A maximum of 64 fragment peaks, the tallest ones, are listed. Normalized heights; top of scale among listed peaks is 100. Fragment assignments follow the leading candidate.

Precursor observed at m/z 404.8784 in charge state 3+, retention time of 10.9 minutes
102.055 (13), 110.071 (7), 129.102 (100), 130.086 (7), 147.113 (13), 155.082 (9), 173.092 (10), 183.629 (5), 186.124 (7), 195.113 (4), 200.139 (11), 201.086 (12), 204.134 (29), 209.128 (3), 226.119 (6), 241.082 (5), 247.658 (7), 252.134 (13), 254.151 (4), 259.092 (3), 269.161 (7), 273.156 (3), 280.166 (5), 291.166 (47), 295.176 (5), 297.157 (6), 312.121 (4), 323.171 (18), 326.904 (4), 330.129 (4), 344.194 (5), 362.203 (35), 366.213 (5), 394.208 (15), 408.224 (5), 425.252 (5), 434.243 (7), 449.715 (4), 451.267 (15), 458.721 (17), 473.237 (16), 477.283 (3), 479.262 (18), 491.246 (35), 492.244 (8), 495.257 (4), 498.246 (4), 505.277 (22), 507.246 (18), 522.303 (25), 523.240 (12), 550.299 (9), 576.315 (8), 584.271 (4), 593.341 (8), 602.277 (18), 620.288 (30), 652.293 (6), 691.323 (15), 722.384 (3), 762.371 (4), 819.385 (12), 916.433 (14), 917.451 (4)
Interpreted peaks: y1+ +K = 147.113; y2+ +G = 204.134; y3+ +S = 291.166; y4+ +A = 362.203; y5+ +E = 491.246; y6+ +E = 620.288; y7+ +A = 691.323; y9+ +GA = 819.385; y10+ +P = 916.433; y10++ = 458.721; y11++ +P = 507.246; b2+ +AK = 200.139; b5+ +PPG = 451.267; b6+ +A = 522.303; b7+ +A = 593.341; b8+ +E = 722.384; y1-H2O+ = 129.102; y1-NH3+ = 130.086; y2-H2O+ = 186.124; y3-H2O+ = 273.156; y4-H2O+ = 344.194; y4-NH3++ = 173.092; y5-H2O+ = 473.237; y6-H2O+ = 602.277; y10-H2O++ = 449.715; y11-H2O++ = 498.246; b3-NH3+ = 280.166; b5-NH3+ = 434.243; b6-NH3+ = 505.277; b7-NH3+ = 576.315; int PG = 155.082; int PP = 195.113; int AE = 201.086; int PGA = 226.119; int EE-H2O = 241.082; int PPG = 252.134; int EE = 259.092; int PGAA = 297.157; int AEE-H2O = 312.121; int PPGA = 323.171; int AEE = 330.129; int PPGAA = 394.208; immonium E = 102.055
Best match: AKPPGAAEEASGK (99%)
Modifications: none; Calculated mass: 1211.6146 Da; Mass error: -1.0 ppm; Intensity explained: 84%

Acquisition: Fragment ions were generated by HCD. No biological sample was used; the peptides were synthesised.